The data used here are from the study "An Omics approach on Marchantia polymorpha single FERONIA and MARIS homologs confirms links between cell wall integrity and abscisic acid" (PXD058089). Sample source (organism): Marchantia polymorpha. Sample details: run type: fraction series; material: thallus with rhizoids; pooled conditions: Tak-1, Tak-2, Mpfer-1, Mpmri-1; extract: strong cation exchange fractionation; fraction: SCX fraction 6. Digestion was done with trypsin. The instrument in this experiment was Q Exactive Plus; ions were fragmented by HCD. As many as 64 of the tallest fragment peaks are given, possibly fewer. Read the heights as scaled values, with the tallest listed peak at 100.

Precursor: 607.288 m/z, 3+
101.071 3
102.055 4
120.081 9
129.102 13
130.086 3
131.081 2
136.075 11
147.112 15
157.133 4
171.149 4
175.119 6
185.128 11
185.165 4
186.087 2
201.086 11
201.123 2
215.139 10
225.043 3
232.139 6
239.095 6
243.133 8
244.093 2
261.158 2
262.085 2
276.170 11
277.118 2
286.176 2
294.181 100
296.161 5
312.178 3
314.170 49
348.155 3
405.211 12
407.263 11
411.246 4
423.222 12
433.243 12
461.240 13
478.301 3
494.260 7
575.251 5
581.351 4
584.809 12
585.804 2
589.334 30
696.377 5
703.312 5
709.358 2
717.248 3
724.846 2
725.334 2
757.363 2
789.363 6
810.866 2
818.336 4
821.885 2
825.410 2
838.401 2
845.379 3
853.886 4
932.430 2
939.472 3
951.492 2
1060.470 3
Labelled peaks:
ion	m/z
y1 +R	175.119
y2 +G	232.139
y5 +NND	575.251
y6 +Q	703.312
y7 +D	818.336
y9 +EI	1060.470
y12²⁺ +M(+15.99)LK	724.846
y13²⁺ +E	789.363
y14²⁺ +E	853.886
b2 +IE	243.133
y13-CH4SO²⁺	757.363
y14-CH4SO²⁺	821.885
y14-NH3²⁺	845.379
a2	215.139
immonium Q	101.071
immonium E	102.055
Top candidate: IEEM(+15.99)LKEIDQNNDGR
ID confidence: 90%
Share of listed intensity explained: 15% | Protein: non-specific serine/threonine protein kinase (AXG93_725s1170, A0A176WDV6) | Species: Marchantia polymorpha | Observed mass: 1818.842 Da